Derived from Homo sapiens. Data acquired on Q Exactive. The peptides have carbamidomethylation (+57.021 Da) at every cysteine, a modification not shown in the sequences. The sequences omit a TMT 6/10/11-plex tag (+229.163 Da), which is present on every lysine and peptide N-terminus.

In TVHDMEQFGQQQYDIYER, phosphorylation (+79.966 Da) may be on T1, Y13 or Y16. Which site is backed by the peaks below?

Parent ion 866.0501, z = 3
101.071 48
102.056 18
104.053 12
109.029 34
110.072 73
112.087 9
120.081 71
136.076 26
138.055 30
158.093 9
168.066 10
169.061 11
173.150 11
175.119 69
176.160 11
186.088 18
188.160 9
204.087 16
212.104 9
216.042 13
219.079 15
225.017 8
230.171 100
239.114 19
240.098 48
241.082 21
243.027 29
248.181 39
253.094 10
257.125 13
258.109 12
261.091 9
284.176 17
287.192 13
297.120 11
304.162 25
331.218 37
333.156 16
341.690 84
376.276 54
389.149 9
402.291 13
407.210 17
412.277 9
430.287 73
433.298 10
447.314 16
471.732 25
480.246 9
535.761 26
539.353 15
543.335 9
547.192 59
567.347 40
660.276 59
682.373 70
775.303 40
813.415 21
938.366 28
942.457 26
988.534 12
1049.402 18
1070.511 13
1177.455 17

The signal assigned to y(3) at 547.192, y(4) at 660.276 and y(5) at 775.303 is compatible with Y16 and not with Y13. When tested against b(4)++ at 341.690, b(2) at 430.287 and b(4) at 682.373, the placement at Y16 holds and the placement at T1 does not. The site is Y16, and the peptide is written TVHDMEQFGQQQYDIY[Phospho]ER.

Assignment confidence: 99%
Peak identities:
imm(Q)	101.071
imm(E)	102.056
imm(M)	104.053
imm(H)	110.072
imm(R-NH3)	112.087
imm(F)	120.081
imm(Y)	136.076
y(1)-NH3	158.093
y(1)	175.119
GQ internal	186.088
imm(Y(ph))	216.042
whole tag	230.171
EQ-H2O internal	240.098
HD internal	253.094
QQ internal	257.125
EQ internal	258.109
ME internal	261.091
b(3)++	284.176
y(2)	304.162
b(1)	331.218
QFG internal	333.156
b(4)++	341.690
MEQ internal	389.149
a(2)	402.291
b(5)++	407.210
b(2)-H2O	412.277
b(2)	430.287
b(6)++	471.732
b(7)++	535.761
a(3)	539.353
y(3)	547.192
b(3)	567.347
y(4)	660.276
b(4)	682.373
y(5)	775.303
b(5)	813.415
y(6)	938.366
b(6)	942.457
y(7)-NH3	1049.402
b(7)	1070.511
y(8)-NH3	1177.455